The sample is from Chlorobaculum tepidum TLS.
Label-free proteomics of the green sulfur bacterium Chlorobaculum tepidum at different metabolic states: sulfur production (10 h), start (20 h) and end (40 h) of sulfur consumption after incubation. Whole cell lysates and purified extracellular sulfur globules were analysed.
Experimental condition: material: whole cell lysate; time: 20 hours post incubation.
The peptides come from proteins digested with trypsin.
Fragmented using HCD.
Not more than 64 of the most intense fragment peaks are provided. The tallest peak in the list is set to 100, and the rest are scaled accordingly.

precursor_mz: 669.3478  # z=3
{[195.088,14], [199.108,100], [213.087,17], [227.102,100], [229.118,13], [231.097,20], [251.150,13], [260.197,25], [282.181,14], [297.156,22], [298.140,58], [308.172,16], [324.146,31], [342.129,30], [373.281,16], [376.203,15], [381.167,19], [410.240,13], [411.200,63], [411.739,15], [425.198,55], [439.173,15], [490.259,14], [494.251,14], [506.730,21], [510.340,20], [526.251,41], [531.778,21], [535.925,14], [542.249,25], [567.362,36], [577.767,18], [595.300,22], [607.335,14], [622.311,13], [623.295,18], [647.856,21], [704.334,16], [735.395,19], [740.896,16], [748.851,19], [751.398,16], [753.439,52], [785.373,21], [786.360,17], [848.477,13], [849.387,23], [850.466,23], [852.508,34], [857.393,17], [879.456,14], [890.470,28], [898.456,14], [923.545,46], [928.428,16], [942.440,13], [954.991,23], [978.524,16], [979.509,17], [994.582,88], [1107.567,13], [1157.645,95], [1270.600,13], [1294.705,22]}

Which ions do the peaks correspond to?
y(2) +LK = 260.197, y(3) +L = 373.281, y(4) +H = 510.340, y(5) +G = 567.362, y(6) +W = 753.439, y(7) +V = 852.508, y(8) +A = 923.545, y(9) +A = 994.582, y(10) +Y = 1157.645, y(11) +H = 1294.705, y(11)++ = 647.856, y(12)++ +W = 740.896, y(15)++ +AID = 890.470, y(16)++ +E = 954.991, b(2) +PE = 227.102, b(3) +A = 298.140, b(5) +ID = 526.251, b(7) +WH = 849.387, b(7)++ = 425.198, b(8)++ +Y = 506.730, b(9)++ +A = 542.249, b(10)++ +A = 577.767, b(13)++ +VWG = 748.851, a(2) = 199.108, int GH = 195.088, int ID = 229.118, int HL = 251.150, int GHL = 308.172, int WH = 324.146, int WGH = 381.167, int DWH = 439.173, int WGHL = 494.251

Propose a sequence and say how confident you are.
PEAIDWHYAAVWGHLLK [99%]

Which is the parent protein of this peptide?
DegT/DnrJ/EryC1/StrS family protein (CT1151, Q8KDA3), residues 316 to 332.

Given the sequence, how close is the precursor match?
The m/z calculates to 669.3476, so the error is +0.3 ppm.

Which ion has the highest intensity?
m/z: 199.108 | Ion: a(2) | Description: the first 2 residues (PE), charge 1+, minus CO